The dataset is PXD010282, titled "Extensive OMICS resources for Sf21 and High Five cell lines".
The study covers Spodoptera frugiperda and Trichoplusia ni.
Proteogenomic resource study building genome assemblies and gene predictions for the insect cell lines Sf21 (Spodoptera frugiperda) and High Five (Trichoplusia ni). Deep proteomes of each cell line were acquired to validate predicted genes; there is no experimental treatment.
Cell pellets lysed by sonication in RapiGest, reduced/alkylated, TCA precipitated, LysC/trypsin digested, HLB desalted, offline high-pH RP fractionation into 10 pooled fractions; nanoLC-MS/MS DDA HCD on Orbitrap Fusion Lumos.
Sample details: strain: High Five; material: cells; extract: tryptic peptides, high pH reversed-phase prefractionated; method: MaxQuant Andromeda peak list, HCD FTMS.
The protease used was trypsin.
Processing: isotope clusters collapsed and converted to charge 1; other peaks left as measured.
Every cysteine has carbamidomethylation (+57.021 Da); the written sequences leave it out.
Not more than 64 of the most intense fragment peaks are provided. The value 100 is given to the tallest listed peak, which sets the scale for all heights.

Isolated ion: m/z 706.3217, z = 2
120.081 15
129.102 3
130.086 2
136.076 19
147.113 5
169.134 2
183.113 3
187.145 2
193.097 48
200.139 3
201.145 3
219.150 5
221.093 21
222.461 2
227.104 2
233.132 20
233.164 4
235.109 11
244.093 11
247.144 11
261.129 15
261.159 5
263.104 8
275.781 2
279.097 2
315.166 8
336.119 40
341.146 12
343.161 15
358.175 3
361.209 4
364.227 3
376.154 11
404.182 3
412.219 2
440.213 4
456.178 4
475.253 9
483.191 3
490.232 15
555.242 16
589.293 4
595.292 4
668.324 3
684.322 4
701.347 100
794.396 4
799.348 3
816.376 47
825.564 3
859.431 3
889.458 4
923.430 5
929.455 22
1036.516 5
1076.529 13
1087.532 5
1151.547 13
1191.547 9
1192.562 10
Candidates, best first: {"GYDFLDPENVDK": "confident, 99%"}
Elemental formula: C63H90N14O23
Monoisotopic mass: 1410.6303 Da
Error: -1.0 ppm
Explained intensity: 72%
Backbone bonds with an ion: 8 of 11
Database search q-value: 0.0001
Protein match: Protein son of sevenless (LOC113502709, A0A7E5WIJ9)
Residues: 10-21
Species: Trichoplusia ni
Residues the ladder does not order: G1-Y2, P7-E8, V10-D11
Marked peaks: 147.113 [y1], 361.209 [y3], 475.253 [y4], 701.347 [y6], 816.376 [y7], 929.455 [y8], 1076.529 [y9], 1191.547 [y10], 221.093 [b2], 336.119 [b3], 483.191 [b4], 129.102 [y1-H2O], 130.086 [y1-NH3], 684.322 [y6-NH3], 799.348 [y7-NH3], 193.097 [a2], 227.104 [int(PE)], 233.164 [int(FL-CO)], 235.109 [int(DF-CO)], 244.093 [int(EN)], 261.159 [int(FL)], 263.104 [int(DF)], 279.097 [int(YD)], 341.146 [int(PEN)], 343.161 [int(ENV)], 440.213 [int(PENV)], 555.242 [int(PENVD)], 120.081 [Imm-F], 136.076 [Imm-Y]